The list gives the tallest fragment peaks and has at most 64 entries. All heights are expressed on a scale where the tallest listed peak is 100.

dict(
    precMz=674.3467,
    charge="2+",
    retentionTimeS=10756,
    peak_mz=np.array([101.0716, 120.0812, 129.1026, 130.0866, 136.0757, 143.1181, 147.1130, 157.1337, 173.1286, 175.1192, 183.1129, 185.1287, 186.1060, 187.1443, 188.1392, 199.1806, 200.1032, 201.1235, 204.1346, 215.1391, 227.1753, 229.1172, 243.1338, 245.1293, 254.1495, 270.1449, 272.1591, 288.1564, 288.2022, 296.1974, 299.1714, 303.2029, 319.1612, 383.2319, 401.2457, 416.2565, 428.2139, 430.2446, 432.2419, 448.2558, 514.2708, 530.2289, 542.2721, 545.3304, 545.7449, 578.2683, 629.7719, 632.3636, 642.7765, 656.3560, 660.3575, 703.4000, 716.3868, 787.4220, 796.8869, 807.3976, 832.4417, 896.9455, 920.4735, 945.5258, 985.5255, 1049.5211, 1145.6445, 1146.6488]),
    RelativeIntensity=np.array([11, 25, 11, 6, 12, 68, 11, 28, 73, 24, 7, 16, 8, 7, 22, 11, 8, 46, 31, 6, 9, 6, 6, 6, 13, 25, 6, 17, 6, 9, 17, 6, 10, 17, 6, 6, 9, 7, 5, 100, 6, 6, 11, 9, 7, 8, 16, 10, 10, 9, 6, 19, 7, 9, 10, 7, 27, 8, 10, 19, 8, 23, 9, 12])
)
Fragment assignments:
m/z 101.0716: Q immonium
m/z 129.1026: y1-H2O
m/z 130.0866: y1-NH3
m/z 143.1181: a1
m/z 147.1130: y1
m/z 204.1346: y2
m/z 299.1714: b2
m/z 319.1612: y3
m/z 428.2139: b3
m/z 432.2419: y4
m/z 545.3304: y5
m/z 660.3575: y6
m/z 807.3976: y7
m/z 920.4735: y8
m/z 985.5255: y9-CH4SO
m/z 1049.5211: y9
Candidate sequences:
1. (cam)-LQELM(ox)DLLDGK, 0.75
2. another sequence or form, 0.25

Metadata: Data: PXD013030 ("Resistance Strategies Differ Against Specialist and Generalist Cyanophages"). Protease: trypsin. Acquired on Q Exactive with HCD.